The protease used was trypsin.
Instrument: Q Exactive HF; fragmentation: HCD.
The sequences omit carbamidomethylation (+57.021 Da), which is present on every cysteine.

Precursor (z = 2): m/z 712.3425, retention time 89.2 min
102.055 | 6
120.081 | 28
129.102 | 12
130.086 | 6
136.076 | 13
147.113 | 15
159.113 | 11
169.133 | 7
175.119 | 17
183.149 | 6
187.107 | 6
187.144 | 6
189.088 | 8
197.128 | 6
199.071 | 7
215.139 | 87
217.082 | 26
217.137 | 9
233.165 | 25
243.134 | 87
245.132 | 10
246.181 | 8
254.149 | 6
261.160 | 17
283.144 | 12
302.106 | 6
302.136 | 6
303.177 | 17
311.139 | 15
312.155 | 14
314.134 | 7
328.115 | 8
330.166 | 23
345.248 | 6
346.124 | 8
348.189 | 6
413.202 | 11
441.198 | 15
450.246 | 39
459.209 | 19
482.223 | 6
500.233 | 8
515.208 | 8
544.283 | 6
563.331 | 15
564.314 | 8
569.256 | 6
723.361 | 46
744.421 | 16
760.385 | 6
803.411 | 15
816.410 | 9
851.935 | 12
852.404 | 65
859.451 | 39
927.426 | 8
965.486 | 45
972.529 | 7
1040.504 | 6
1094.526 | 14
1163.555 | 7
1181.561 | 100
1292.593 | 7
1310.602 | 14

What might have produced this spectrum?
1. IESELECIFQR, probability 0.90

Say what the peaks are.
1181.561: y9, 215.139: a2, 243.134: b2, 852.404: y6, 723.361: y5, 965.486: y7, 450.246: y3, 120.081: immonium F, 217.082: int ES, 330.166: b3, 459.209: b4, 175.119: y1, 303.177: y2, 441.198: b4-H2O, 563.331: y4, 1094.526: y8, 312.155: b3-H2O, 1310.602: y10, 328.115: int ESE-H2O, 346.124: int ESE, 189.088: int ES-CO, 1292.593: y10-H2O, 199.071: int ES-H2O, 1163.555: y9-H2O, 102.055: immonium E
Probable co-eluting peptide: FLSPSEVSVDTIDGENVVVK, 3+, precursor 712.03. Ions: 147.113: y1, 246.181: y2, 261.160: b2, 345.248: y3, 348.189: b3, 744.421: y7, 760.385: b7, 859.451: y8, 972.529: y9